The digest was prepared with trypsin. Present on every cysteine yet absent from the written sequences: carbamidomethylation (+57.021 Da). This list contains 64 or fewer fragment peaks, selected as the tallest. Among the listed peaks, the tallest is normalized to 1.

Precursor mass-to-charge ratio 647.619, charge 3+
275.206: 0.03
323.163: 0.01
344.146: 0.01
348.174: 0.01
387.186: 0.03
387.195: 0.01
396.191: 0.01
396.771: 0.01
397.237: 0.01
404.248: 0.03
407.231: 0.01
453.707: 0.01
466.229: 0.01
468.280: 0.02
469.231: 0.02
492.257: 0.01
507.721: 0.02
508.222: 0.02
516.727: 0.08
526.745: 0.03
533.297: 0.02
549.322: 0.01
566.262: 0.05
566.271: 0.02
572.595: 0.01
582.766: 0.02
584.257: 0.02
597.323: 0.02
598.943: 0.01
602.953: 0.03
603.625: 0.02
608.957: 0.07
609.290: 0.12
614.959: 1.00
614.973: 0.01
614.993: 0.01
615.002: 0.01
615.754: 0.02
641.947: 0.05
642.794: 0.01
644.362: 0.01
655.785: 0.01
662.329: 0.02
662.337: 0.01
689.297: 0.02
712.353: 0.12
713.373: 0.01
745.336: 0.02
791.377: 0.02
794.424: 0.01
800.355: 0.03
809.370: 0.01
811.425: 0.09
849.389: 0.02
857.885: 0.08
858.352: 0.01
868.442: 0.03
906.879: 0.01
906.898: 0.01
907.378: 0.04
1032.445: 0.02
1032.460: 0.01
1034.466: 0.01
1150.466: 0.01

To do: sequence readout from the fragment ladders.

The 3+ precursor at m/z 647.619 corresponds to a neutral mass of 1939.835 Da.

y series, read from the C-terminus, beginning at water plus a proton (19.018):
y2 275.206: +256.188 = perhaps K + K
y3 404.248: +129.042 = E
y4 533.297: +129.049 = E
y5 662.337: +129.040 = E
y6 791.377: +129.040 = E
From the final y ion to the whole peptide (MH+): 1149.47 = unidentified residues

For the b series, read from the N-terminus and start from a proton (1.007):
b? 468.280: +467.273 = unidentified residues
b? 597.323: +129.043 = E
b? 712.353: +115.030 = D
b? 811.425: +99.072 = V
b? 868.442: +57.017 = G
b? 1150.466: +282.024 = unidentified residues

Sequence with mass gaps: {467.273}EDVG{282.024}EEEE{256.188}.

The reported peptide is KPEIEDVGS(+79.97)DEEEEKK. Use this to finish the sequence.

467.273 Da is KPEI, whose residues add up to 467.274.
282.024 Da is S(+79.97)D, whose residues add up to 282.025.
256.188 Da is KK, whose residues add up to 256.190.
Total: 1939.830 Da calculated, 1939.835 Da from the precursor.

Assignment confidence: secure, 99%
Fragment matches: 614.959 precursor-H3PO4³⁺, 712.353 b6, 811.425 b7, 516.727 y9-H3PO4²⁺, 857.885 y15-H3PO4²⁺, 566.262 y10-H3PO4²⁺, 641.947 precursor-NH3³⁺, 404.248 y3, 868.442 b8, 526.745 b10-H3PO4²⁺, 275.206 y2, 387.186 y6-H2O²⁺, 584.257 internal-PEIED, 1032.445 y9-H3PO4, 533.297 y4, 791.377 y6, 597.323 b5, 468.280 b4, 469.231 b9-H3PO4²⁺, 906.879 y15²⁺, 809.370 y14-H3PO4²⁺, 662.337 y5, 396.191 y6²⁺, 344.146 internal-EDV, 453.707 y7²⁺, 858.352 y14²⁺, 655.785 b12-H3PO4²⁺, 1150.466 b10, 323.163 y5-NH3²⁺